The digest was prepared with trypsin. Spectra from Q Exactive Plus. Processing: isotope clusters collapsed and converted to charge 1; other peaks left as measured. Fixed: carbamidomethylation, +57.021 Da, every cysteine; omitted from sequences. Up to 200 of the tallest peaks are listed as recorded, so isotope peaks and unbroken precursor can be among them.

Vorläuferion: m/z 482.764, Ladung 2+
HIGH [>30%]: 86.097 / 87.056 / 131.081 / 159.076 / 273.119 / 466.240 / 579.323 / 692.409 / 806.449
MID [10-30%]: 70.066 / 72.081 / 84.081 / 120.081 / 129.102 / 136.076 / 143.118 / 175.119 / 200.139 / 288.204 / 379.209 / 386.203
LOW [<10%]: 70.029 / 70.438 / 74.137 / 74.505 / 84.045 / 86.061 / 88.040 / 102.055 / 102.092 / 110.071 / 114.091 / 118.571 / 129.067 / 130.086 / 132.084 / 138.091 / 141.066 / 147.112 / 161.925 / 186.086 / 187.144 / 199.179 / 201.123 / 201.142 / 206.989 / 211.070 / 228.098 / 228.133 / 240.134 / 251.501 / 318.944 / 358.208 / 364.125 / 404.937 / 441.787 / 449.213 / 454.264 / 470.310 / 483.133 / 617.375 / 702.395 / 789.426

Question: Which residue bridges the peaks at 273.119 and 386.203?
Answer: The step is 113.084; leucine or isoleucine (L/I) has residue mass 113.084 and matches it.

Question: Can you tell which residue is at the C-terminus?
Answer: Arginine, i.e. R.

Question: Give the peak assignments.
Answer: y1 +R (175.119); y3 +GF (379.209); y4 +S (466.240); y5 +I (579.323); y6 +L (692.409); y7 +N (806.449); b2 +SA (159.076); b3 +N (273.119); b4 +L (386.203); y4-NH3 (449.213); y7-NH3 (789.426); b2-H2O (141.066); a2 (131.081); a4 (358.208); int AN (186.086); int NL-CO (200.139); int IS (201.123); int NL (228.133); imm(L/I) (86.097); imm(N) (87.056); imm(F) (120.081); a2 isotope (132.084); int NL-CO isotope (201.142)

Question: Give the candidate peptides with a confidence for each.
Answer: {"SANLISGFR": "99%"}

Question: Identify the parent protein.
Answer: SusC-like TonB-dependent receptor (Fjoh_0403, A5FMY7), residues 435 to 443.

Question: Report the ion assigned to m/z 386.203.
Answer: m/z 386.203 is identified as b4, representing the first 4 residues (SANL), charge 1+.

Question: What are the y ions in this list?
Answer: y1, y3, y4, y5, y6 and y7.